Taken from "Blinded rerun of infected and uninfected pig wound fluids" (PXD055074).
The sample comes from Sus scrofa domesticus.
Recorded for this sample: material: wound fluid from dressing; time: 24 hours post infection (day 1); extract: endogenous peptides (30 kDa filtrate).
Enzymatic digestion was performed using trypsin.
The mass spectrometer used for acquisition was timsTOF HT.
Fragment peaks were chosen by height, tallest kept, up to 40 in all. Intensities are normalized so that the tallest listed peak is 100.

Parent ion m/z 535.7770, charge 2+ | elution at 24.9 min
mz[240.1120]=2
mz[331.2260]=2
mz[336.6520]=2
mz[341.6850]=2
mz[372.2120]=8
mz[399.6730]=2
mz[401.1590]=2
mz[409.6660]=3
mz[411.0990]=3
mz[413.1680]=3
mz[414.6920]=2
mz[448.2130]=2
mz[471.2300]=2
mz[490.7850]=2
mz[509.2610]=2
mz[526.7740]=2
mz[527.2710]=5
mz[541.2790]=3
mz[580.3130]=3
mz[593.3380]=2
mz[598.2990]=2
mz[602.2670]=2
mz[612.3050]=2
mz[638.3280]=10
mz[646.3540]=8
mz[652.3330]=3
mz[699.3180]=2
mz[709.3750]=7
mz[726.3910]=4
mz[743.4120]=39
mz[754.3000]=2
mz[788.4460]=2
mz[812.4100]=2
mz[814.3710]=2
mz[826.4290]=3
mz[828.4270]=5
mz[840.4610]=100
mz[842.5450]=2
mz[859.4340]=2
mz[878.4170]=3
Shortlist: not identified